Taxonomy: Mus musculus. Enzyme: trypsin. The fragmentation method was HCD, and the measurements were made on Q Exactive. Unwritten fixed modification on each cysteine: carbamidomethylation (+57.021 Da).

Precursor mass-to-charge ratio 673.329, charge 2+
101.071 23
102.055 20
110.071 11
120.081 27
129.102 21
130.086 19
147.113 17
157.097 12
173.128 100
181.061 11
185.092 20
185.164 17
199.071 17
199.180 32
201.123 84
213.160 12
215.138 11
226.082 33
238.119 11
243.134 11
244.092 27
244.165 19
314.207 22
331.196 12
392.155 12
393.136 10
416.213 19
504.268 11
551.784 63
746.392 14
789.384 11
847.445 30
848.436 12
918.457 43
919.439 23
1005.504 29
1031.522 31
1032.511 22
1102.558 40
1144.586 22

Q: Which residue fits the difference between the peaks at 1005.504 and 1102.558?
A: Between the peaks lies a gap of 97.054, matching proline (P), for which the residue mass is 97.053.

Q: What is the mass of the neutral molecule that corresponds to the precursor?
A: 1344.643 Da, which is the difference m/z − 1.00728 multiplied by 2.

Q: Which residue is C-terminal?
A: The residue is lysine (K).

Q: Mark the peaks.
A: {"y1 +K": 147.11, "y4 +DLE": 504.27, "y6 +LE": 746.39, "y7 +T": 847.45, "y9 +SA": 1005.50, "y10 +P": 1102.56, "y10++": 551.78, "b2 +EN": 244.09, "y1-H2O": 129.10, "y1-NH3": 130.09, "b2-H2O": 226.08, "a1": 102.06}

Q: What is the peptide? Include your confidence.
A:
  ENPSATLEDLEK - 99%

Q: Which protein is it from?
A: Regulator of nonsense transcripts 1 (Upf1, Q9EPU0), residues 266 to 277.

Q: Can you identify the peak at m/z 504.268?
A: At m/z 504.268: y4, corresponding to the last 4 residues (DLEK), charge 1+.

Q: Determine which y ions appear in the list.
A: y1, y4, y6, y7, y9 and y10.

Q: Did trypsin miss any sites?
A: None present.